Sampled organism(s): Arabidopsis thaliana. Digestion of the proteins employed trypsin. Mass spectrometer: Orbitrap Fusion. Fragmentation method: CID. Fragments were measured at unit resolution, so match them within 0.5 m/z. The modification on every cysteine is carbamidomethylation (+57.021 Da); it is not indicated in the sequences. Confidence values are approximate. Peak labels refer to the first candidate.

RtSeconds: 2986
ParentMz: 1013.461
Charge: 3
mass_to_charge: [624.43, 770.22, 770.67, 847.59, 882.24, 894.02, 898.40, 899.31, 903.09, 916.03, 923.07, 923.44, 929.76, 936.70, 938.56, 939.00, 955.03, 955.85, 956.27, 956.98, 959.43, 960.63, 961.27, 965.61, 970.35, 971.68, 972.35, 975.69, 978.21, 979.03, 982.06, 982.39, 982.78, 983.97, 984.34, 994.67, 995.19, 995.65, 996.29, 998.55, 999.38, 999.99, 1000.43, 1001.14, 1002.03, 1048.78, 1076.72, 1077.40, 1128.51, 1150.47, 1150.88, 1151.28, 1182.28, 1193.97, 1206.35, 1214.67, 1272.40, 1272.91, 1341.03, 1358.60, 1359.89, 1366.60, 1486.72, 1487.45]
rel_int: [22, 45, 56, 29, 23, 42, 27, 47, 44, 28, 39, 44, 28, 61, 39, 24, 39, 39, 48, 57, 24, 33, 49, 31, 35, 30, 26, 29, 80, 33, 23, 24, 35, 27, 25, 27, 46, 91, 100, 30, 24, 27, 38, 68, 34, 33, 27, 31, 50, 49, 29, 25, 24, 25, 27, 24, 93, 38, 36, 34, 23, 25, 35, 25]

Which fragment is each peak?
mz,ion
770.22,y7
970.35,y9
1128.51,y11
1358.60,y13
1486.72,y14
916.03,y17++
996.29,y18++
1150.47,y21++
1214.67,y22++
1272.40,y23++
1341.03,y24++
923.44,y25+++
1366.60,b13
898.40,b16++
956.27,b17++
975.69,b18-H2O++
1076.72,b20-H2O++

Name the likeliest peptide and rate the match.
ASISHDQPVLCSAWKDDGTTVFSGGCDK (prob. 99%)

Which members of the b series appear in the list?
b13, b16 and b17.

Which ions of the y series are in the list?
y7, y9, y11, y13, y14, y17, y18, y21, y22, y23, y24 and y25.

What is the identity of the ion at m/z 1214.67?
The annotation at m/z 1214.67 is y22++, which stands for the last 22 residues (QPVLCSAWKDDGTTVFSGGCDK), charge 2+.

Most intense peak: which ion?
m/z 996.29 is assigned as y18++, that is, the last 18 residues (CSAWKDDGTTVFSGGCDK), charge 2+.